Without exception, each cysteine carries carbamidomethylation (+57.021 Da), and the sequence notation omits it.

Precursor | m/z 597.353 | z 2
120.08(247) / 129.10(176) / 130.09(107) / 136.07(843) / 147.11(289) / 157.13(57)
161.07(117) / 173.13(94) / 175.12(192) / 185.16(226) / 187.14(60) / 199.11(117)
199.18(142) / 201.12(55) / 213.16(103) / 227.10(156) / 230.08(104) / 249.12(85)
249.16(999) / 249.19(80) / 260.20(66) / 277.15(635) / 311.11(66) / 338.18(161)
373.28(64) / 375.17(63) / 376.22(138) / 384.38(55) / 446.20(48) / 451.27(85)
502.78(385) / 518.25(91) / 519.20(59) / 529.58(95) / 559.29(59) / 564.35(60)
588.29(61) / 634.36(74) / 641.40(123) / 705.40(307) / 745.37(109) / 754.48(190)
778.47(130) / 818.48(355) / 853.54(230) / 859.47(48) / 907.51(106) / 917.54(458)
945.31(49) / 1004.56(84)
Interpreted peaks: 147.11 is y1 +K; 260.20 is y2 +I; 373.28 is y3 +L; 634.36 is y5 +NM[+15.9949]; 705.40 is y6 +A; 818.48 is y7 +L; 917.54 is y8 +V; 277.15 is b2 +YL; 376.22 is b3 +V; 129.10 is y1-H2O; 130.09 is y1-NH3; 641.40 is y6-CH4SO; 754.48 is y7-CH4SO; 853.54 is y8-CH4SO; 249.16 is a2; 185.16 is int. LV-CO; 213.16 is int. LV; 375.17 is int. NM[+15.9949]L; 446.20 is int. LANM[+15.9949]; 136.07 is imm. Y
Best match: YLVLANM[+15.9949]LIK
Match probability: 0.99
Share of listed intensity explained: 63%
Bonds covered: 7 of 9
Protein: COP9 signalosome complex subunit 2 (csn-2, O01422)
Location: 279-288
Observed mass: 1192.691 Da
Order not fixed by the main ion series: Y1-L2, N6-M7

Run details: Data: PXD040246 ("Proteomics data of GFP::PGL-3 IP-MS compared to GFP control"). Sampled organism(s): Caenorhabditis elegans. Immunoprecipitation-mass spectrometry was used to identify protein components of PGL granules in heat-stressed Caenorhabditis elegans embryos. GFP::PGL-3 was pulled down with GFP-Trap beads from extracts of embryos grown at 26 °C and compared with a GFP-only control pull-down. The sample was digested using trypsin. Run on Orbitrap Exploris 480, fragmented with HCD.